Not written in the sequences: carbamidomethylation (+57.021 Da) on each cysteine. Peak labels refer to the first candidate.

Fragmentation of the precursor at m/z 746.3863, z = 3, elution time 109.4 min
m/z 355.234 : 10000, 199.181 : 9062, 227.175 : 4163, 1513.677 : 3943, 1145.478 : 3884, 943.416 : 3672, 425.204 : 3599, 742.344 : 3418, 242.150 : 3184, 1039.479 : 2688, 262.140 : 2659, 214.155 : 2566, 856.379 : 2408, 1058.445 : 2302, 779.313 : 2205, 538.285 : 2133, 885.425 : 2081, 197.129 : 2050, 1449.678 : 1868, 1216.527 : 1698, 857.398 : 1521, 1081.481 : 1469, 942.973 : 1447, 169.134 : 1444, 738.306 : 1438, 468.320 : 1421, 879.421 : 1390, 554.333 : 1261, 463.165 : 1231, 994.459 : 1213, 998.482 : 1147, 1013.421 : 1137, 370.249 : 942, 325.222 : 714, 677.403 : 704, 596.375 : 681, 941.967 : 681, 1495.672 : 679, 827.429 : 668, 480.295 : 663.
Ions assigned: y2 at 262.140, y3 at 425.204, y4 at 538.285, y6 at 742.344, y7 at 856.379, y8 at 943.416, y9 at 1058.445, y10 at 1145.478, y11 at 1216.527, y14 at 1513.677, y17(2+) at 885.425, y18(2+) at 941.967, b2 at 227.175, b3 at 355.234, b4 at 468.320, b6 at 596.375, y8-CH4SO at 879.421, y10-CH4SO at 1081.481, y14-CH4SO at 1449.678, y14-H2O at 1495.672, a2 at 199.181, internal-PV-CO at 169.134, internal-PV at 197.129, internal-LQ-CO at 214.155, internal-LQ at 242.150, internal-KPV at 325.222
Ranked matches:
1) LLQIGAKPVTASDSNGM[Oxidation]IYDK (confidence 99%)
Modifications: oxidation on M17
Chemical formula: C97H161N25O33S
Theoretical neutral mass: 2236.1409 Da
Share of listed intensity explained: 80%
Cleavages seen: 14 of 20
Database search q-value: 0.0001
Protein match: NADP-specific glutamate dehydrogenase (gdhA, P55990)
Residues: 247-267
Protein's organism: Helicobacter pylori
Neutral mass: 2236.137 Da
Stretches of unproven order: G5-A6, P8-T10, G16-M17, D20-K21

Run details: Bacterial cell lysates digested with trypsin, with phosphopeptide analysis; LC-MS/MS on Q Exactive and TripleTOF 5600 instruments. Sample details: organism: Helicobacter pylori. enzyme=trypsin.